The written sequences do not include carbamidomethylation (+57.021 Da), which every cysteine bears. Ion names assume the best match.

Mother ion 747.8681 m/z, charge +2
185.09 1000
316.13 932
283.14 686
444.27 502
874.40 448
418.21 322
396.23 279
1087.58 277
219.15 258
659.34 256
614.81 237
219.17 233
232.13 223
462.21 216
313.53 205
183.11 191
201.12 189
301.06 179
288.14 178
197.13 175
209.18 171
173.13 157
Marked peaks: y_2 = 232.13, b_2 = 185.09, b_3 = 316.13, b_8 = 874.40, a_3 = 288.14, PAN internal = 283.14
Best hit: [Delta:H(2)C(2)]-TGMLPANYIEFVN
Probability: 35%
Not ruled out: anything else (confidence 65%)

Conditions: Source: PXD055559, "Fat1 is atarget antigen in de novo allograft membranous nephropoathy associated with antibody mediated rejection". The material is from Homo sapiens. Experimental condition: material: kidney allograft glomeruli (laser-microdissected, FFPE). The proteins were cleaved with trypsin. Spectrometer: Q Exactive.